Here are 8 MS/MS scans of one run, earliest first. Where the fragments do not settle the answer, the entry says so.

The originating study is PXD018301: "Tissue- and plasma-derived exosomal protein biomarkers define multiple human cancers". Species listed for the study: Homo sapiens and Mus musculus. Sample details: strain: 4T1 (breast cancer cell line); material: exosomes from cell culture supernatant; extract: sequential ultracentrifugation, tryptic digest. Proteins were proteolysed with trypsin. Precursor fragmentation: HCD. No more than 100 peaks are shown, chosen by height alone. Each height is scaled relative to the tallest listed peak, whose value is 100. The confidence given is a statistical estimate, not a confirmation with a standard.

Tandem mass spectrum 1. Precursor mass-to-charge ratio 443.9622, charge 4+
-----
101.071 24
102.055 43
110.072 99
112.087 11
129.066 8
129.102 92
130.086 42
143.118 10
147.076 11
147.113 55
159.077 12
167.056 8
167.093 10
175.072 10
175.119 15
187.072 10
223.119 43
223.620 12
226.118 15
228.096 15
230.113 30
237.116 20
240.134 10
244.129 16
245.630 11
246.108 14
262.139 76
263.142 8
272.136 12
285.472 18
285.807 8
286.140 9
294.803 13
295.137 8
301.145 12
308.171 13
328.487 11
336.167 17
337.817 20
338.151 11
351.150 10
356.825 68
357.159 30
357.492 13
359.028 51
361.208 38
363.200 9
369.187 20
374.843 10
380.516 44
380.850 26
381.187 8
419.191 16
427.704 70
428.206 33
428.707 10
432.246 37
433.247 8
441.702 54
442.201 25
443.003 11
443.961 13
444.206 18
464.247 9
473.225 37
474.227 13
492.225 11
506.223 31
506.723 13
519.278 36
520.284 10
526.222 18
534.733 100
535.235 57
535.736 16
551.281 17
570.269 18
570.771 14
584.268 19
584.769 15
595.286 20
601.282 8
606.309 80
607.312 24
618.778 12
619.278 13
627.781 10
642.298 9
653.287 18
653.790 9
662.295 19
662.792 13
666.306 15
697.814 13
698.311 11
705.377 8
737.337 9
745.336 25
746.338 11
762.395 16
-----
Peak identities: 147.113 y1; 262.139 y2; 361.208 y3; 432.246 y4; 519.278 y5; 606.309 y6; 705.377 y7; 762.395 y8; 473.225 b3; 237.116 b3++; 601.282 b4; 301.145 b4++; 745.336 b6; 441.702 b7++; 294.803 b7+++; 506.223 b8++; 337.817 b8+++; 534.733 b9++; 356.825 b9+++; 584.268 b10++; 627.781 b11++; 129.102 y1-H2O; 130.086 y1-NH3; 244.129 y2-H2O; 642.298 y13-NH3++; 526.222 b9-NH3++; 618.778 b11-H2O++; 662.295 b12-H2O++; 697.814 b13-H2O++; 443.961 p++++; 147.076 int(SS-CO); 159.077 int(SA); 175.072 int(SS); 187.072 int(EG); 228.096 int(SSA-H2O); 246.108 int(SSA); 286.140 int(EGV); 101.071 immonium Q; 102.055 immonium E; 110.072 immonium H; 112.087 immonium R-NH3; 263.142 y2 isotope; 295.137 b7+++ isotope; 338.151 b8+++ isotope; 357.159 b9+++ isotope; 357.492 b9+++ 2nd isotope; 433.247 y4 isotope; 442.201 b7++ isotope; 474.227 b3 isotope; 506.723 b8++ isotope; 520.284 y5 isotope; 535.235 b9++ isotope; 535.736 b9++ 2nd isotope; 584.769 b10++ isotope; 607.312 y6 isotope; 619.278 b11-H2O++ isotope; 662.792 b12-H2O++ isotope; 698.311 b13-H2O++ isotope; 746.338 b6 isotope
Top hit: RYH(ox)QSGHEGVSSAVDK (toss-up)

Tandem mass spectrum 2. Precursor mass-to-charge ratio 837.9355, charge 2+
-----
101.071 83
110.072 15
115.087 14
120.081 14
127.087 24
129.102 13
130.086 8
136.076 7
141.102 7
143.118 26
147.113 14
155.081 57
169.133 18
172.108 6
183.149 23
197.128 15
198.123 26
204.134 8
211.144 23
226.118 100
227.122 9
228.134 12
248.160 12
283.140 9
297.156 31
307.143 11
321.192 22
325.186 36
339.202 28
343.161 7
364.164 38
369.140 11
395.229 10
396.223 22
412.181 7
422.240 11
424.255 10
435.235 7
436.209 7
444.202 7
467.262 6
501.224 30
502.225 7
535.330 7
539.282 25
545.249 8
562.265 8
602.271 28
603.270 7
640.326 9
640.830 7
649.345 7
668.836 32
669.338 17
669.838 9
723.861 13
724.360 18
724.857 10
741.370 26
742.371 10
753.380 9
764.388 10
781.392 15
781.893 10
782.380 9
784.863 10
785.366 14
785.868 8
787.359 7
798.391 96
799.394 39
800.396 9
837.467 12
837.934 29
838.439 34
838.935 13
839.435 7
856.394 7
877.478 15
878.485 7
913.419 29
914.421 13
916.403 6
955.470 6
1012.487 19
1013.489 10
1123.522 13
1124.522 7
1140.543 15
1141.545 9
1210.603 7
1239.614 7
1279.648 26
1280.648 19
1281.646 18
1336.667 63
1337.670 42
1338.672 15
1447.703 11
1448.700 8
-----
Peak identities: 147.113 y1; 307.143 y2; 501.224 y3; 602.271 y4; 798.391 y6; 913.419 y7; 1012.487 y8; 1140.543 y9; 1239.614 y10; 1336.667 y11; 668.836 y11++; 781.392 y13++; 211.144 b2; 339.202 b3; 877.478 b8; 129.102 y1-H2O; 130.086 y1-NH3; 1123.522 y9-NH3; 562.265 y9-NH3++; 1447.703 y12-NH3; 723.861 y12-H2O++; 724.360 y12-NH3++; 321.192 b3-H2O; 183.149 a2; 837.934 p++; 325.186 int(QPV); 343.161 int(QVD); 422.240 int(PQPV); 424.255 int(PVQV); 539.282 int(PVQVD); 101.071 immonium Q; 110.072 immonium H; 502.225 y3 isotope; 603.270 y4 isotope; 669.338 y11++ isotope; 669.838 y11++ 2nd isotope; 724.857 y12-NH3++ isotope; 781.893 y13++ isotope; 799.394 y6 isotope; 800.396 y6 2nd isotope; 838.439 p++ isotope; 838.935 p++ 2nd isotope; 839.435 p++ 3rd isotope; 878.485 b8 isotope; 914.421 y7 isotope; 1013.489 y8 isotope; 1124.522 y9-NH3 isotope; 1141.545 y9 isotope; 1337.670 y11 isotope; 1338.672 y11 2nd isotope; 1448.700 y12-NH3 isotope
Top hit: LPQPVQVDPVTH(cam)C(cam)K (likely)

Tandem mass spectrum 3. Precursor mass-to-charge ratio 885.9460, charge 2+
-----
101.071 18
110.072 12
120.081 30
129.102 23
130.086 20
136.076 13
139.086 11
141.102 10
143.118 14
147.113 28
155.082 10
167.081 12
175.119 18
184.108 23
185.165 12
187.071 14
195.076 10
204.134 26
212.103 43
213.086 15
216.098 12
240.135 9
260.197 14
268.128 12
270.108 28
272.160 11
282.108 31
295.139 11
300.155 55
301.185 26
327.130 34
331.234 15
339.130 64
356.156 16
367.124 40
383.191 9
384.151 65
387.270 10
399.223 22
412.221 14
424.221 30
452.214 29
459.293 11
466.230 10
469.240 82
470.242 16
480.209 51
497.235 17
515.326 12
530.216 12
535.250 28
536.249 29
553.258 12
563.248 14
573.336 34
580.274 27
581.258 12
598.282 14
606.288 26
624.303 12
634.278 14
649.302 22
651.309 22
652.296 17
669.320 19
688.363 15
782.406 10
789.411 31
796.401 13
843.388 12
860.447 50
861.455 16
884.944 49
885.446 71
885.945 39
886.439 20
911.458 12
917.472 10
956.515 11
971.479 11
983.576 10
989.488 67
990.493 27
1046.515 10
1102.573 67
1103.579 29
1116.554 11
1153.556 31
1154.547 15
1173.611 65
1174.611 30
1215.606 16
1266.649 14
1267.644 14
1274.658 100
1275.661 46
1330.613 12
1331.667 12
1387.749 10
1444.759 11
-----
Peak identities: 147.113 y1; 260.197 y2; 331.234 y3; 459.293 y4; 573.336 y5; 688.363 y6; 789.411 y7; 860.447 y8; 989.488 y9; 1102.573 y10; 1173.611 y11; 1274.658 y12; 1387.749 y13; 1444.759 y14; 212.103 b2; 327.130 b3; 384.151 b4; 497.235 b5; 598.282 b6; 669.320 b7; 782.406 b8; 129.102 y1-H2O; 130.086 y1-NH3; 971.479 y9-H2O; 580.274 b6-H2O; 651.309 b7-H2O; 184.108 a2; 356.156 a4; 469.240 a5; 885.945 p++; 270.108 int(PDG); 272.160 int(GLT); 383.191 int(PDGL); 101.071 immonium Q; 470.242 a5 isotope; 861.455 y8 isotope; 886.439 p++ isotope; 990.493 y9 isotope; 1103.579 y10 isotope; 1174.611 y11 isotope; 1275.661 y12 isotope
Top hit: (cam)-GPDGLTALEATDNQAIK (long shot); else GPD(cam)GLTALEATDNQAIK (long shot)

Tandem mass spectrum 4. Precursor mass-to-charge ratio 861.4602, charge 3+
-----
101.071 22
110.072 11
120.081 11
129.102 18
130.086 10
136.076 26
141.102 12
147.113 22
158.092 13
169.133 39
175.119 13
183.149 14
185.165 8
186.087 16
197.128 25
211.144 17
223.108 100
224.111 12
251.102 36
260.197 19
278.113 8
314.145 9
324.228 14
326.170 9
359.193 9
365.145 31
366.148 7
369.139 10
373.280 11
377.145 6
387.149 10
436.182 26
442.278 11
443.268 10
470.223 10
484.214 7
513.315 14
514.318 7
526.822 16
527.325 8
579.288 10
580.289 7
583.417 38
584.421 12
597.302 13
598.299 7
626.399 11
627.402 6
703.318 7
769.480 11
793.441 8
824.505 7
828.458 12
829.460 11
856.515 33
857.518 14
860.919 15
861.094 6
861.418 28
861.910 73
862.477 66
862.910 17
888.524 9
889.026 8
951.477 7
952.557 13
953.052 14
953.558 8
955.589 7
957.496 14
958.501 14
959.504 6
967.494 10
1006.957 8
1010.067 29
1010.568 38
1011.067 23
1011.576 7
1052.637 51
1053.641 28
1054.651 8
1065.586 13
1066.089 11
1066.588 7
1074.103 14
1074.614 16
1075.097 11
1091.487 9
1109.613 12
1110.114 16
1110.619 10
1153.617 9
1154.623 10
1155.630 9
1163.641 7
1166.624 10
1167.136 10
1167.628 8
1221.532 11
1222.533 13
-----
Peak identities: 147.113 y1; 260.197 y2; 373.280 y3; 583.417 y5; 769.480 y7; 856.515 y8; 955.589 y9; 1052.637 y10; 526.822 y10++; 888.524 y16++; 952.557 y17++; 1010.067 y18++; 1074.103 y19++; 1109.613 y20++; 1166.624 y21++; 251.102 b2; 365.145 b3; 436.182 b4; 1091.487 b9; 129.102 y1-H2O; 130.086 y1-NH3; 1065.586 y19-NH3++; 223.108 a2; 158.092 int(NA-CO); 169.133 int(PV-CO); 183.149 int(PL-CO); 186.087 int(NA); 197.128 int(PV); 211.144 int(PL); 278.113 int(YN); 314.145 int(NAQ); 324.228 int(PLL); 470.223 int(PVSGE); 101.071 immonium Q; 136.076 immonium Y; 224.111 a2 isotope; 366.148 b3 isotope; 527.325 y10++ isotope; 584.421 y5 isotope; 857.518 y8 isotope; 889.026 y16++ isotope; 953.052 y17++ isotope; 953.558 y17++ 2nd isotope; 1010.568 y18++ isotope; 1011.067 y18++ 2nd isotope; 1011.576 y18++ 3rd isotope; 1053.641 y10 isotope; 1054.651 y10 2nd isotope; 1066.089 y19-NH3++ isotope; 1066.588 y19-NH3++ 2nd isotope; 1110.114 y20++ isotope; 1110.619 y20++ 2nd isotope
Top hit: SYNAQN(deam)QQRPLTQPVSGEPLLLK (near certain)

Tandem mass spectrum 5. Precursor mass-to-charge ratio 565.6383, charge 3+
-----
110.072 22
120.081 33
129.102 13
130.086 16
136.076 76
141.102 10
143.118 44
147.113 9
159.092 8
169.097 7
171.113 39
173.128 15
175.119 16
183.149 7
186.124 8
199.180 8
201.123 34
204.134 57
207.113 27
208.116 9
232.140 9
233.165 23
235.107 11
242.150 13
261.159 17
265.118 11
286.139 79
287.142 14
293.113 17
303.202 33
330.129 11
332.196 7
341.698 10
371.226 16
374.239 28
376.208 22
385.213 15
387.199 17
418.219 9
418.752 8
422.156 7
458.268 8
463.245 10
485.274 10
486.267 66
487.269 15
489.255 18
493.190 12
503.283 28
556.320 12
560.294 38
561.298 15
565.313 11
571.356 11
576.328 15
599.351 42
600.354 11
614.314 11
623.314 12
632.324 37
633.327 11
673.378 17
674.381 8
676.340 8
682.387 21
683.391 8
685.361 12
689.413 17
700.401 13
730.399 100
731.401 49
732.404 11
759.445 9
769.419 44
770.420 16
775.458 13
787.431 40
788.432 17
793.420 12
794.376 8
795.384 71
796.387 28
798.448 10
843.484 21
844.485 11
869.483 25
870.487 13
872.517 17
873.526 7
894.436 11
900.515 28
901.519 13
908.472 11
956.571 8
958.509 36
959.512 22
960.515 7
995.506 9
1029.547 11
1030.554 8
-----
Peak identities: no ion series assigned
Top hit: no peptide assigned

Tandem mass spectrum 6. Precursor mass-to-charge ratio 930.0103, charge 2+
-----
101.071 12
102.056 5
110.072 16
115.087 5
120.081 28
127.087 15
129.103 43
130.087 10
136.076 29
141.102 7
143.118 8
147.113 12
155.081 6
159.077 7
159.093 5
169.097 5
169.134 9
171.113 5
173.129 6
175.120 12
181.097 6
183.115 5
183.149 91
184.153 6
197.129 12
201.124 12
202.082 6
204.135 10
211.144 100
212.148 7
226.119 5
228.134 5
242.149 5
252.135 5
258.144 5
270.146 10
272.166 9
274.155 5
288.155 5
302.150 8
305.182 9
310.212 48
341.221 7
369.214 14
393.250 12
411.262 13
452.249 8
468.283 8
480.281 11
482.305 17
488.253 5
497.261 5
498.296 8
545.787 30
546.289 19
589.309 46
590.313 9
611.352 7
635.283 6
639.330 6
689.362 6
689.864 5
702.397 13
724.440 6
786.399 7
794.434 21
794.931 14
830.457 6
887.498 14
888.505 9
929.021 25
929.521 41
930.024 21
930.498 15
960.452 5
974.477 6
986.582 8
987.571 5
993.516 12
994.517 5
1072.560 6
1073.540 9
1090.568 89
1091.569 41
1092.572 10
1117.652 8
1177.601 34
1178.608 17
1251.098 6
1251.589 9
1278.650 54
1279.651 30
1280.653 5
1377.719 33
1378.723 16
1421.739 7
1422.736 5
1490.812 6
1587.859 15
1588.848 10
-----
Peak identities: no ion series assigned
Top hit: none found

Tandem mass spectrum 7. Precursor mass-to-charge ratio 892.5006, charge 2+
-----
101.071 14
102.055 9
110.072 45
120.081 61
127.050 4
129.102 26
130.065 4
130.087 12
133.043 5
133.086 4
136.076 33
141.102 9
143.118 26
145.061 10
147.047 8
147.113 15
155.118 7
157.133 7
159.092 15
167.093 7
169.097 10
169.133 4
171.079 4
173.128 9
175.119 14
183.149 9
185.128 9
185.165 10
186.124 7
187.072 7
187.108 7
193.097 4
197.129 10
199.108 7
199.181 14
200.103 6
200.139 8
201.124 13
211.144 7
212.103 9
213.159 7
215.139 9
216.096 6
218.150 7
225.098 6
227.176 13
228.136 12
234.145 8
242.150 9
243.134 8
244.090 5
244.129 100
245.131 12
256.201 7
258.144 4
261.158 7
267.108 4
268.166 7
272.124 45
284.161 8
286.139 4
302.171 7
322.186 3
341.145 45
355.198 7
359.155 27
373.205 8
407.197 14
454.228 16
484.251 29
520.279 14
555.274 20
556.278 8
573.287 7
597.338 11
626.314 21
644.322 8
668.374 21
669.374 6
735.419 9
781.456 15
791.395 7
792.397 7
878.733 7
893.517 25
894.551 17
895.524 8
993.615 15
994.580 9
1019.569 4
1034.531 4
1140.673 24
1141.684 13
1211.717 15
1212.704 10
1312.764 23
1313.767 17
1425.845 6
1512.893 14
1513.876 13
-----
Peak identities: 147.113 y1; 218.150 y2; 484.251 y4; 597.338 y5; 668.374 y6; 781.456 y7; 894.551 y8; 993.615 y9; 1140.673 y10; 1211.717 y11; 1312.764 y12; 1425.845 y13; 1512.893 y14; 272.124 b2; 359.155 b3; 573.287 b5; 644.322 b6; 791.395 b7; 129.102 y1-H2O; 130.087 y1-NH3; 200.139 y2-H2O; 201.124 y2-NH3; 341.145 b3-H2O; 454.228 b4-H2O; 555.274 b5-H2O; 626.314 b6-H2O; 145.061 a1; 244.129 a2; 157.133 int(IA-CO); 169.097 int(VS-H2O); 185.128 int(IA); 185.165 int(VL-CO); 187.108 int(VS); 197.129 int(LT-H2O); 199.181 int(LI-CO); 213.159 int(VL); 215.139 int(LT); 227.176 int(LI); 267.108 int(HE); 284.161 int(SLT-H2O); 302.171 int(SLT); 322.186 int(ALH); 373.205 int(SLTA); 102.055 immonium E; 110.072 immonium H; 120.081 immonium F; 245.131 a2 isotope; 556.278 b5-H2O isotope; 669.374 y6 isotope; 792.397 b7 isotope; 1141.684 y10 isotope; 1313.767 y12 isotope
Top hit: (cam)-DVSLTAFVLIALHEAK (likely); else D(cam)VSLTAFVLIALHEAK (long shot)

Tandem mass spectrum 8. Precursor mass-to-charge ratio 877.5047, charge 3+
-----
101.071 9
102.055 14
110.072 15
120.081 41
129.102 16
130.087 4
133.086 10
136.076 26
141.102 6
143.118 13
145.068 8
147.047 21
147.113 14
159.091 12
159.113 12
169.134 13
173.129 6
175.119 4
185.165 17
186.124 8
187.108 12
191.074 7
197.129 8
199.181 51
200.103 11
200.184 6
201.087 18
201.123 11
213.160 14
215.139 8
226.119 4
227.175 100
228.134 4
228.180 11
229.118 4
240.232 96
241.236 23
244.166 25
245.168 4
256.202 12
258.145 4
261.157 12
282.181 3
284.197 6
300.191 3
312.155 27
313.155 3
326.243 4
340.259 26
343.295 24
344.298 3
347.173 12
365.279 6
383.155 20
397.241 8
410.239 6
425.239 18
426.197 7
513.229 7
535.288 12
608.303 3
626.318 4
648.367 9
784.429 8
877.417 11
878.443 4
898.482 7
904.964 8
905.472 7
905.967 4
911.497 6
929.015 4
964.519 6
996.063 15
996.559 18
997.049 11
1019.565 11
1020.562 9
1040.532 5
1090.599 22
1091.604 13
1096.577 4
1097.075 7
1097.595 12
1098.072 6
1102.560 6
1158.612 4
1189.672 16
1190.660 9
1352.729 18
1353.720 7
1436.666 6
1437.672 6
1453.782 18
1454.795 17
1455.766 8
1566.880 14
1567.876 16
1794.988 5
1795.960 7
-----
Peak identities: 147.113 y1; 244.166 y2; 535.288 y5; 648.367 y6; 1019.565 y8; 1090.599 y9; 1189.672 y10; 1352.729 y11; 1453.782 y12; 1566.880 y13; 1794.988 y15; 996.063 y17++; 1096.577 y19++; 227.175 b2; 340.259 b3; 129.102 y1-H2O; 130.087 y1-NH3; 199.181 a2; 258.145 int(ISG); 282.181 int(IVS-H2O); 300.191 int(IVS); 312.155 int(PVD); 326.243 int(LIV); 425.239 int(PVDI); 426.197 int(NPVD); 120.081 immonium F; 136.076 immonium Y; 159.091 immonium W; 200.184 a2 isotope; 228.180 b2 isotope; 245.168 y2 isotope; 996.559 y17++ isotope; 1020.562 y8 isotope; 1091.604 y9 isotope; 1097.075 y19++ isotope; 1454.795 y12 isotope; 1567.876 y13 isotope
Top hit: LLIVSNPVDILTYVAWK(cam)ISGFPK (likely)